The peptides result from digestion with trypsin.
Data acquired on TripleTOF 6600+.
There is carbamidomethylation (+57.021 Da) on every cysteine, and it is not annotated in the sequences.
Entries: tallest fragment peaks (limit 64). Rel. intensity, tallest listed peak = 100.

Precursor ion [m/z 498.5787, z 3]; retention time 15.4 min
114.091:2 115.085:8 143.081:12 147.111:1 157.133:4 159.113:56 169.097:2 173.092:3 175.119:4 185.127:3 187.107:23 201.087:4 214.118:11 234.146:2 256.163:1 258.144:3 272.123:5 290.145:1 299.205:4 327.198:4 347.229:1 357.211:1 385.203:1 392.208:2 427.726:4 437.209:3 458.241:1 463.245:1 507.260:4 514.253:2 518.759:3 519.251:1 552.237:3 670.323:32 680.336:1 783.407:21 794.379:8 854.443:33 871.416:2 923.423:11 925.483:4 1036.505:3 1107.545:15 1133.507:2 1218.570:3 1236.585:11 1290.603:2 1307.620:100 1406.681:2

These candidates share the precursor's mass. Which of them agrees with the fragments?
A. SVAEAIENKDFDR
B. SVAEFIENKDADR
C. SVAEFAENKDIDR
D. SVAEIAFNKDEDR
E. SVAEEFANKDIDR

Choice A, SVAEAIENKDFDR. Match counts for b and y ions: 15 for A, 8 for B, 8 for C, 9 for D and 8 for E.

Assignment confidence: 0.99
Assignments: 157.133 is internal-AI-CO | 159.113 is a2 | 169.097 is b2-H2O | 173.092 is internal-AE-CO | 175.119 is y1 | 185.127 is internal-AI | 187.107 is b2 | 201.087 is internal-AE | 258.144 is b3 | 272.123 is internal-AEA | 290.145 is y2 | 437.209 is y3 | 518.759 is y8²⁺ | 552.237 is y4 | 680.336 is y5 | 794.379 is y6 | 923.423 is y7 | 1036.505 is y8 | 1107.545 is y9 | 1218.570 is y10-H2O | 1236.585 is y10 | 1290.603 is y11-NH3 | 1307.620 is y11 | 1406.681 is y12